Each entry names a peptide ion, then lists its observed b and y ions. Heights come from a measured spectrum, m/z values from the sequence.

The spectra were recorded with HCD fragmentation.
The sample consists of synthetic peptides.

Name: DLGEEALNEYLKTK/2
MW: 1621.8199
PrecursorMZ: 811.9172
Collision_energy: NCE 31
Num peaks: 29
147.113 21 y1
229.118 76 b2
248.160 64 y2
286.140 59 b3
376.255 56 y3
415.182 33 b4
489.340 30 y4
504.790 3 y8^2+
540.308 8 y9^2+
544.225 21 b5
604.830 17 y10^2+
615.262 35 b6
652.403 33 y5
669.351 15 y11^2+
697.862 100 y12^2+
728.346 14 b7
754.404 28 y13^2+
781.445 24 y6
842.389 4 b8
895.488 81 y7
971.432 12 b9
1008.572 66 y8
1079.609 79 y9
1134.495 6 b10
1208.652 63 y10
1247.579 4 b11
1337.695 11 y11
1394.716 49 y12
1476.722 4 b13

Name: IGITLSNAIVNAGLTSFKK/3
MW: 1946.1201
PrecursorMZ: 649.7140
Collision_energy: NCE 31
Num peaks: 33
147.113 12 y1
171.113 35 b2
275.208 8 y2
284.197 14 b3
385.245 23 b4
390.734 3 y7^2+
422.276 5 y3
426.253 2 y8^2+
483.274 7 y9^2+
498.329 5 b5
509.308 10 y4
532.809 8 y10^2+
589.351 7 y11^2+
610.356 24 y5
624.869 11 y12^2+
681.891 16 y13^2+
699.404 11 b7
723.440 10 y6
725.407 73 y14^2+
770.441 19 b8
780.461 46 y7
781.949 51 y15^2+
832.473 100 y16^2+
851.499 41 y8
883.525 10 b9
889.015 14 y17^2+
917.525 65 y18^2+
965.541 72 y9
1064.610 83 y10
1177.694 29 y11
1248.731 10 y12
1362.774 10 y13
1449.806 16 y14

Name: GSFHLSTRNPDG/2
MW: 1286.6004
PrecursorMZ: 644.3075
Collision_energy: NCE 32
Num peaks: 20
288.119 13 y3
402.162 3 y4
429.188 30 b4
443.730 3 b8^2+
498.746 49 y9^2+
500.752 11 b9^2+
542.272 20 b5
549.278 2 b10^2+
558.263 5 y5
572.281 9 y10^2+
606.791 14 b11^2+
615.797 5 y11^2+
629.304 4 b6
659.311 13 y6
746.343 100 y7
859.427 88 y8
886.453 4 b8
996.486 22 y9
1000.496 9 b9
1143.554 2 y10